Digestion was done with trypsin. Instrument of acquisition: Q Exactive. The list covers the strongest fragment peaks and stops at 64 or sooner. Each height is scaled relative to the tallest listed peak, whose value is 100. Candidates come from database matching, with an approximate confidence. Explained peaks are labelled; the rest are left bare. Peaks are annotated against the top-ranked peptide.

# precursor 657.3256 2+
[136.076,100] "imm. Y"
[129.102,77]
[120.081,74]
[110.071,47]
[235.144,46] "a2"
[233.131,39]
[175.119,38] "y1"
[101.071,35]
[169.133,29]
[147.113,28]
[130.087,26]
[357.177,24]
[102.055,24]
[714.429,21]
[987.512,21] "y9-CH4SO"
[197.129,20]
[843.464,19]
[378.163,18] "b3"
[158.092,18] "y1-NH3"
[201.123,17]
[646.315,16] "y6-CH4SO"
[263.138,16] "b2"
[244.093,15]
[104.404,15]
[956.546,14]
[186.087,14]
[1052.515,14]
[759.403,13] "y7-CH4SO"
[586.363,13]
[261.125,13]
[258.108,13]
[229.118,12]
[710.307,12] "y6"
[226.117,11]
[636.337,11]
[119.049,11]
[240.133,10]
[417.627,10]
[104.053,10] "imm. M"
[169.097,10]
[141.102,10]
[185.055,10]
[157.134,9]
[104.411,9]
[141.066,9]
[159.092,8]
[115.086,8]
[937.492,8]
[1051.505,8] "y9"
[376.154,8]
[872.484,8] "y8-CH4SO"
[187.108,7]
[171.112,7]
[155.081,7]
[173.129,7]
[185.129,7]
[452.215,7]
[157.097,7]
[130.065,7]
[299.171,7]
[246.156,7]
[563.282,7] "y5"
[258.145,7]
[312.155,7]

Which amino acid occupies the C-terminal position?
R, that is, arginine.

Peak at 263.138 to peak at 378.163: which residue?
The step is 115.025; aspartate (D) has residue mass 115.027 and matches it.

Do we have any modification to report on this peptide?
Yes, the peptide is modified: oxidation on M6.

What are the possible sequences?
YVDLIM(ox)TDATR
Confidence in the match: high, 99%

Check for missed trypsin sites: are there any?
None present.

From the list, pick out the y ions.
y1, y5, y6 and y9.

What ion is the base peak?
m/z 136.076 is labelled imm. Y, which refers to the immonium ion of tyrosine.

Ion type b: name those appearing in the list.
b2 and b3.